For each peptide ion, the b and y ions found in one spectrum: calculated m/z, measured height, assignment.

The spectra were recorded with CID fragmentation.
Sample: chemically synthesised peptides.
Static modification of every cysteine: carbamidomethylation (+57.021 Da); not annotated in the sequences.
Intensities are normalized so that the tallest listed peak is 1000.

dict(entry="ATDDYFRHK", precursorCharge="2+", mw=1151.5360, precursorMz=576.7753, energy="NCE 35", mz_values=np.array([173.092, 284.172, 288.119, 294.174, 375.706, 403.146, 433.219, 440.273, 490.733, 503.723, 541.257, 566.209, 587.341, 713.278, 750.405, 865.432, 869.379, 980.458, 1006.438]), intensity_values=np.array([120, 200, 60, 20, 240, 510, 1000, 320, 980, 580, 580, 120, 560, 30, 870, 230, 550, 330, 880]), annotation=["b(2)", "y(2)", "b(3)", "y(4)(2+)", "y(5)(2+)", "b(4)", "y(6)(2+)", "y(3)", "y(7)(2+)", "b(8)(2+)", "y(8)(2+)", "b(5)", "y(4)", "b(6)", "y(5)", "y(6)", "b(7)", "y(7)", "b(8)"])

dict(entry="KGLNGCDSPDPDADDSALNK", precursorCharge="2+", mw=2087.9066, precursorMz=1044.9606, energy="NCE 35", mz_values=np.array([374.240, 413.251, 445.277, 470.272, 522.724, 523.243, 532.309, 628.764, 629.283, 630.303, 647.336, 672.799, 745.330, 762.363, 779.310, 810.328, 832.362, 833.400, 838.839, 858.344, 895.860, 914.886, 929.415, 948.427, 952.402, 971.908, 980.913, 1045.480, 1141.494, 1160.507, 1256.521, 1257.559, 1327.558, 1344.591, 1442.585, 1459.618, 1557.612, 1619.649, 1644.644, 1676.670, 1715.681, 1828.765, 1942.808, 1960.819]), intensity_values=np.array([66, 33, 77, 55, 22, 11, 363, 11, 33, 77, 363, 44, 1000, 154, 33, 33, 264, 725, 11, 66, 11, 77, 55, 44, 44, 99, 176, 33, 11, 66, 428, 483, 154, 670, 275, 44, 297, 33, 33, 44, 88, 110, 11, 22]), annotation=["y(3)", "b(4)", "y(4)", "b(5)", "b(10)(2+)", "y(10)(2+)", "y(5)", "b(12)(2+)", "y(12)(2+)", "b(6)", "y(6)", "y(13)(2+)", "b(7)", "y(7)", "b(15)(2+)", "y(15)(2+)", "b(8)", "y(8)", "y(16)(2+)", "b(17)(2+)", "y(17)(2+)", "b(18)(2+)", "b(9)", "y(9)", "y(18)(2+)", "b(19)(2+)", "y(19)(2+)", "y(10)", "b(11)", "y(11)", "b(12)", "y(12)", "b(13)", "y(13)", "b(14)", "y(14)", "b(15)", "y(15)", "b(16)", "y(16)", "b(17)", "b(18)", "b(19)", "y(19)"])

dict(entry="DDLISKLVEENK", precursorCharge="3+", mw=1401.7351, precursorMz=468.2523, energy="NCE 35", mz_values=np.array([231.061, 261.156, 309.658, 336.682, 344.145, 366.200, 390.198, 393.224, 430.248, 442.758, 457.229, 473.764, 519.241, 530.306, 586.848, 618.309, 628.822, 644.361, 672.356, 731.393, 785.440]), intensity_values=np.array([110, 20, 40, 20, 150, 20, 30, 40, 50, 70, 160, 50, 210, 1000, 760, 80, 10, 20, 20, 60, 40]), annotation=["b(2)", "y(2)", "y(5)(2+)", "b(6)(2+)", "b(3)", "y(6)(2+)", "y(3)", "b(7)(2+)", "y(7)(2+)", "b(8)(2+)", "b(4)", "y(8)(2+)", "y(4)", "y(9)(2+)", "y(10)(2+)", "y(5)", "b(11)(2+)", "y(11)(2+)", "b(6)", "y(6)", "b(7)"])

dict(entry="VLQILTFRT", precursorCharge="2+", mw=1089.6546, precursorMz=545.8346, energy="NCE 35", mz_values=np.array([213.160, 319.187, 341.218, 439.758, 454.302, 486.305, 496.300, 524.283, 567.386, 637.367, 750.451, 878.509, 971.604]), intensity_values=np.array([110, 20, 390, 540, 350, 390, 60, 1000, 590, 640, 560, 290, 140]), annotation=["b(2)", "y(5)(2+)", "b(3)", "y(7)(2+)", "b(4)", "b(8)(2+)", "y(8)(2+)", "y(4)", "b(5)", "y(5)", "y(6)", "y(7)", "b(8)"])

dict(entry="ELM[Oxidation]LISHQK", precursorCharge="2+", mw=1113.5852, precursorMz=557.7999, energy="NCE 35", mz_values=np.array([275.171, 390.169, 412.230, 436.737, 493.279, 499.262, 503.253, 612.346, 616.337, 725.430, 840.428, 872.466, 968.487]), intensity_values=np.array([167, 111, 111, 389, 111, 1000, 167, 389, 111, 333, 111, 222, 111]), annotation=["y(2)", "b(3)", "y(3)", "y(7)(2+)", "y(8)(2+)", "y(4)", "b(4)", "y(5)", "b(5)", "y(6)", "b(7)", "y(7)", "b(8)"])

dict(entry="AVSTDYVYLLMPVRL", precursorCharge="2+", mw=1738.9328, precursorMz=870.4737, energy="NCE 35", mz_values=np.array([288.203, 359.193, 387.271, 474.219, 484.324, 615.365, 633.868, 637.283, 691.381, 728.449, 736.351, 741.905, 785.421, 804.926, 834.955, 841.533, 899.415, 1004.596, 1012.499, 1103.665, 1125.583, 1256.623, 1266.728, 1381.755, 1452.744]), intensity_values=np.array([30, 10, 20, 20, 950, 1000, 30, 50, 20, 200, 230, 70, 60, 420, 80, 180, 70, 190, 150, 80, 600, 470, 50, 20, 40]), annotation=["y(2)", "b(4)", "y(3)", "b(5)", "y(4)", "y(5)", "y(10)(2+)", "b(6)", "y(11)(2+)", "y(6)", "b(7)", "y(12)(2+)", "y(13)(2+)", "b(14)(2+)", "y(14)(2+)", "y(7)", "b(8)", "y(8)", "b(9)", "y(9)", "b(10)", "b(11)", "y(10)", "y(11)", "b(13)"])

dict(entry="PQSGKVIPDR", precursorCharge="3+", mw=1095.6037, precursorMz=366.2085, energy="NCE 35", mz_values=np.array([175.119, 194.103, 226.119, 249.637, 250.645, 290.146, 299.171, 300.179, 313.151, 355.713, 370.172, 387.199, 392.737, 436.253, 461.753, 498.267, 500.283, 597.336, 599.351, 710.420]), intensity_values=np.array([110, 70, 100, 20, 80, 180, 120, 20, 20, 240, 30, 1000, 30, 290, 50, 180, 270, 60, 50, 20]), annotation=["y(1)", "y(3)(2+)", "b(2)", "b(5)(2+)", "y(4)(2+)", "y(2)", "b(6)(2+)", "y(5)(2+)", "b(3)", "b(7)(2+)", "b(4)", "y(3)", "y(7)(2+)", "y(8)(2+)", "b(9)(2+)", "b(5)", "y(4)", "b(6)", "y(5)", "b(7)"])

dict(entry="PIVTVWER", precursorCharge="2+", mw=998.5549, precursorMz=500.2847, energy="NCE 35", mz_values=np.array([175.119, 211.144, 304.162, 310.213, 411.260, 490.241, 510.329, 589.309, 690.357, 696.408, 789.425, 825.451, 902.509]), intensity_values=np.array([20, 310, 30, 160, 70, 200, 20, 110, 450, 20, 1000, 20, 50]), annotation=["y(1)", "b(2)", "y(2)", "b(3)", "b(4)", "y(3)", "b(5)", "y(4)", "y(5)", "b(6)", "y(6)", "b(7)", "y(7)"])

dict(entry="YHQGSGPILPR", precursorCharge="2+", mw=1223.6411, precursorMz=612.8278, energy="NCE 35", mz_values=np.array([272.172, 301.130, 385.256, 429.188, 477.246, 486.210, 498.340, 531.296, 573.242, 595.393, 630.263, 652.414, 739.446, 796.468, 840.400, 924.526, 953.484]), intensity_values=np.array([120, 770, 100, 320, 10, 30, 10, 280, 60, 730, 30, 120, 100, 610, 80, 1000, 170]), annotation=["y(2)", "b(2)", "y(3)", "b(3)", "b(9)(2+)", "b(4)", "y(4)", "y(10)(2+)", "b(5)", "y(5)", "b(6)", "y(6)", "y(7)", "y(8)", "b(8)", "y(9)", "b(9)"])

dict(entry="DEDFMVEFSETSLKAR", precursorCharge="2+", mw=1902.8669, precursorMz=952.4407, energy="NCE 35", mz_values=np.array([360.104, 374.251, 487.335, 507.172, 519.783, 574.367, 584.304, 633.838, 638.213, 675.415, 699.358, 737.281, 772.893, 804.457, 830.406, 865.385, 866.324, 891.489, 894.927, 1013.392, 1038.558, 1100.424, 1167.600, 1229.467, 1266.669, 1330.514, 1397.709, 1544.778, 1659.805, 1729.763]), intensity_values=np.array([150, 130, 70, 190, 30, 110, 60, 30, 170, 260, 150, 190, 560, 250, 330, 40, 150, 620, 440, 80, 640, 20, 1000, 50, 620, 20, 200, 20, 20, 60]), annotation=["b(3)", "y(3)", "y(4)", "b(4)", "y(9)(2+)", "y(5)", "y(10)(2+)", "y(11)(2+)", "b(5)", "y(6)", "y(12)(2+)", "b(6)", "y(13)(2+)", "y(7)", "y(14)(2+)", "b(15)(2+)", "b(7)", "y(8)", "y(15)(2+)", "b(8)", "y(9)", "b(9)", "y(10)", "b(10)", "y(11)", "b(11)", "y(12)", "y(13)", "y(14)", "b(15)"])

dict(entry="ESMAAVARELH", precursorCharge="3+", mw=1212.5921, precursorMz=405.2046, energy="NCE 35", mz_values=np.array([156.077, 199.605, 269.161, 277.656, 313.174, 362.709, 398.203, 433.746, 473.227, 499.266, 542.782]), intensity_values=np.array([20, 20, 30, 30, 280, 1000, 340, 480, 100, 110, 10]), annotation=["y(1)", "y(3)(2+)", "y(2)", "y(4)(2+)", "y(5)(2+)", "y(6)(2+)", "y(3)", "y(8)(2+)", "b(9)(2+)", "y(9)(2+)", "y(10)(2+)"])

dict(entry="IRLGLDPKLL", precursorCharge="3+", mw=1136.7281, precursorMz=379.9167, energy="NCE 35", mz_values=np.array([132.102, 235.670, 270.192, 277.195, 293.184, 334.708, 349.726, 373.281, 434.779, 440.298, 447.282, 470.334, 503.824, 512.829, 553.382, 585.361, 668.409]), intensity_values=np.array([20, 240, 80, 100, 190, 1000, 10, 20, 30, 70, 20, 600, 90, 40, 110, 120, 90]), annotation=["y(1)", "y(4)(2+)", "b(2)", "b(5)(2+)", "y(5)(2+)", "b(6)(2+)", "y(6)(2+)", "y(3)", "y(8)(2+)", "b(4)", "b(8)(2+)", "y(4)", "b(9)(2+)", "y(9)(2+)", "b(5)", "y(5)", "b(6)"])